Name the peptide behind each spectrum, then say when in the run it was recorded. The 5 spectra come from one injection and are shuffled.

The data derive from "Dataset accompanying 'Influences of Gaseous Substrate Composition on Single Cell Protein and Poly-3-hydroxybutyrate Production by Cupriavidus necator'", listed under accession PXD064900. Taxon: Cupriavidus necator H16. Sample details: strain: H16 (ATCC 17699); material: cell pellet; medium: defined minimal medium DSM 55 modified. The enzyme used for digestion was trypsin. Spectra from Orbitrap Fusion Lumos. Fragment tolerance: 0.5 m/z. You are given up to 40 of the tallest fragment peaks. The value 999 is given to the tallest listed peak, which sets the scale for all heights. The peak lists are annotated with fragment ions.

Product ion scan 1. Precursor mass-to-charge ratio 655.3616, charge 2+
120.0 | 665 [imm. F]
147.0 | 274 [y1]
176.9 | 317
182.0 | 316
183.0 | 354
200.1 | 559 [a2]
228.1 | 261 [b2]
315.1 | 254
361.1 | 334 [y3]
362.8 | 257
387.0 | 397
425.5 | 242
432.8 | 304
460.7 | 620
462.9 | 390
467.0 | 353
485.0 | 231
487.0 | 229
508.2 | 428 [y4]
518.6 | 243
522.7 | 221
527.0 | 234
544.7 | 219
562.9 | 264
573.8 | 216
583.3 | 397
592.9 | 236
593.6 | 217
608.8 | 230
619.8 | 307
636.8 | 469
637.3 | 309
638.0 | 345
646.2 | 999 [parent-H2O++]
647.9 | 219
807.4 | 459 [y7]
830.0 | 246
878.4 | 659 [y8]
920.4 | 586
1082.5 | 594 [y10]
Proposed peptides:
* QVGFADAIFITK (confidence 99%)
Eluted at 119.0 min

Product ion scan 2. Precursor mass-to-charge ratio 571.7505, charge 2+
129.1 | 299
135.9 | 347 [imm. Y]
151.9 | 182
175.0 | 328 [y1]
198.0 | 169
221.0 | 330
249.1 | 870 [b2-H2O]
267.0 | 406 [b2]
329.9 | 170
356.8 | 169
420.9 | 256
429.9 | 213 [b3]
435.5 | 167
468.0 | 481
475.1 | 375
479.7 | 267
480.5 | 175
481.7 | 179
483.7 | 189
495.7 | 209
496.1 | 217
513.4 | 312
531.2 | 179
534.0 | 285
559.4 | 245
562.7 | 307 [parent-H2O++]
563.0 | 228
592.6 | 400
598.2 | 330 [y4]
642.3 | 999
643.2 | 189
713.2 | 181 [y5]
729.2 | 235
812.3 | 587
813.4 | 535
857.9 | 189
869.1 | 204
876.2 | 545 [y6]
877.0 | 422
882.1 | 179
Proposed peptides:
* EHYDLYM[Oxidation]R (confidence 95%)
Eluted at 52.0 min

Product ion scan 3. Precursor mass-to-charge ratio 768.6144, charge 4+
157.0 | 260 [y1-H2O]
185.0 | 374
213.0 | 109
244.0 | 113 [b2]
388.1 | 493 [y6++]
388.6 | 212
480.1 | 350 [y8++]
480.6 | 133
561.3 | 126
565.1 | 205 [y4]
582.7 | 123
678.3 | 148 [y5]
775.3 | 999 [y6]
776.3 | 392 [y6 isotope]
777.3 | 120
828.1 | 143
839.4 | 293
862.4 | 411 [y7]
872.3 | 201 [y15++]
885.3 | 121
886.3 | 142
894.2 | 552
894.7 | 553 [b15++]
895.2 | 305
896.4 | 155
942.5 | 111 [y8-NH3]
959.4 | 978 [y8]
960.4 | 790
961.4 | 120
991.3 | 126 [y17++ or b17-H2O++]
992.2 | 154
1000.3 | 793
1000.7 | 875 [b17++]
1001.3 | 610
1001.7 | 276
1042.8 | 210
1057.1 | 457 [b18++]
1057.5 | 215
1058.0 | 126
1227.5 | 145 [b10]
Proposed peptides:
* NEVERIEGYHTDQTDPDLPSPLFNER (confidence 99%)
Eluted at 110.9 min

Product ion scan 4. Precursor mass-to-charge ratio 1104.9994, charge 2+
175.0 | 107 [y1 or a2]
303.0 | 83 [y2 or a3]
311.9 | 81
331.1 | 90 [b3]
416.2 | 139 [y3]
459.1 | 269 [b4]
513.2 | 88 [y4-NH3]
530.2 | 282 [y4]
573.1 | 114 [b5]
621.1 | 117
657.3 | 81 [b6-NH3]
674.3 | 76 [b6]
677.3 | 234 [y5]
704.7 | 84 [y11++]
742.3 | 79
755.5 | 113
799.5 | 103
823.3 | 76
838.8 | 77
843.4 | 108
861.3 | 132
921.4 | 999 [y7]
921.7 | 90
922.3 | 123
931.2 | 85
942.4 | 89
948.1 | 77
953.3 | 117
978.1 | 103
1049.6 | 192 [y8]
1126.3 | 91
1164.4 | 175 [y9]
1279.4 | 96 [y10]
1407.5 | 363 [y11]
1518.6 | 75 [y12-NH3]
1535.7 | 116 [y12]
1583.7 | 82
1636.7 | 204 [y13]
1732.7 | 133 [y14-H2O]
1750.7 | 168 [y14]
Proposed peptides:
* SDQQNTQQDDQPFFNIQR (confidence 99%)
Eluted at 93.8 min

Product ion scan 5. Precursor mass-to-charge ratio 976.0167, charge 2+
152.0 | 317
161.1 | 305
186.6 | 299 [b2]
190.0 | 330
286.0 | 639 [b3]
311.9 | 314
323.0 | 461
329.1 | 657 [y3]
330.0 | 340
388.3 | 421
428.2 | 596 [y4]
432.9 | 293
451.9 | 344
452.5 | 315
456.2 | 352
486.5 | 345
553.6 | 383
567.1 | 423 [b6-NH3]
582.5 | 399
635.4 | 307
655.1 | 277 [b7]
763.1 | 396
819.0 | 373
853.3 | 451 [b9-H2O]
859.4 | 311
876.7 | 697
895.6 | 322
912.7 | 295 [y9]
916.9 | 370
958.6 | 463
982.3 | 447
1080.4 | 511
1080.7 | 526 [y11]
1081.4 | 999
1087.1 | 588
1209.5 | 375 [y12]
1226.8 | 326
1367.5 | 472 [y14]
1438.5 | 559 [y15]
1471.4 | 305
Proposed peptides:
* DAVVQAASEPAATQALVPGR (confidence 99%)
Eluted at 93.9 min